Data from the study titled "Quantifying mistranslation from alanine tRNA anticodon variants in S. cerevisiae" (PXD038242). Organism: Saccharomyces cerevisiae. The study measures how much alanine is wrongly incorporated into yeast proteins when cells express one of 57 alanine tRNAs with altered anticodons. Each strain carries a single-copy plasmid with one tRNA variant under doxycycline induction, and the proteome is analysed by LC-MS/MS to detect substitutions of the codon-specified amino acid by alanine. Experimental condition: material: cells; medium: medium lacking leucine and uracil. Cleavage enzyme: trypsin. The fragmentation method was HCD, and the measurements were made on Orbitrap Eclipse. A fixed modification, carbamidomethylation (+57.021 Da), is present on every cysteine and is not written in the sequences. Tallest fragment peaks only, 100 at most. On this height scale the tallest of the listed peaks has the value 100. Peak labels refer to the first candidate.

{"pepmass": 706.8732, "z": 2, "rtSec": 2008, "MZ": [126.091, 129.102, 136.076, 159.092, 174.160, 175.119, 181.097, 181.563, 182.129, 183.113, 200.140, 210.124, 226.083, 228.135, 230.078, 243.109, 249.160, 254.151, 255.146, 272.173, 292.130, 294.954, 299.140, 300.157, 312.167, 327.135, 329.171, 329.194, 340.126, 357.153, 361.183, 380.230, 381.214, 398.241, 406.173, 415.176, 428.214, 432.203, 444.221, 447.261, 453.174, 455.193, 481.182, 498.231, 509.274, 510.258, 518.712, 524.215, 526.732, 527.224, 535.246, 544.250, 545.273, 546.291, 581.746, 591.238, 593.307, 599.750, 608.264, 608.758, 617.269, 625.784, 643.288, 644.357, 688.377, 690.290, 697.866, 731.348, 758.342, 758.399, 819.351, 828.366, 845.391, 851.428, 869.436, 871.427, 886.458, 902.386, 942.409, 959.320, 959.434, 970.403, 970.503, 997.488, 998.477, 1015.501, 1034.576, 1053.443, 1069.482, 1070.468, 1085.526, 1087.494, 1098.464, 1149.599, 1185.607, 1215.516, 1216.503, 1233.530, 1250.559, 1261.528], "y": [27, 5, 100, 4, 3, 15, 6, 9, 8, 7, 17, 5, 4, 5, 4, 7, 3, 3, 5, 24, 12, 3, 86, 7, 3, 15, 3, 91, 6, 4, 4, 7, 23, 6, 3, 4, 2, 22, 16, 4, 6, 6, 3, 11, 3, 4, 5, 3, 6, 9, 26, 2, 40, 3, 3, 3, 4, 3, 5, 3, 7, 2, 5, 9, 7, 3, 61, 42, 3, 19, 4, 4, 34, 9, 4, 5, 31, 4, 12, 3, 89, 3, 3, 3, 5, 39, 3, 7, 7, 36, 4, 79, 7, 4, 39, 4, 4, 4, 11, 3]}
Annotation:
175.119: y1 +R
272.173: y2 +P
432.203: y3 +C
644.357: y5 +VL
758.399: y6 +N
886.458: y7 +Q
1015.501: y8 +E
1185.607: y9 +K(ac)
593.307: y9(2+)
228.135: b2 +QV
398.241: b3 +K(ac)
255.146: y2-NH3
415.176: y3-NH3
869.436: y7-NH3
997.488: y8-H2O
998.477: y8-NH3
210.124: b2-H2O
380.230: b3-H2O
381.214: b3-NH3
509.274: b4-H2O
510.258: b4-NH3
851.428: b7-NH3
200.140: a2
697.866: prec-H2O(2+)
428.214: int(K(ac)EQ)
126.091: immonium K(ac)-NH3
ID: QVK(ac)EQNVLCPR
Reliability: 0.99
Mods: acetylation on K3
Share of listed intensity explained: 29%
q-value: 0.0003
Taxon: Saccharomyces cerevisiae
Measured neutral mass: 1411.732 Da
Order taken from the database: Q1-V2, V7-L8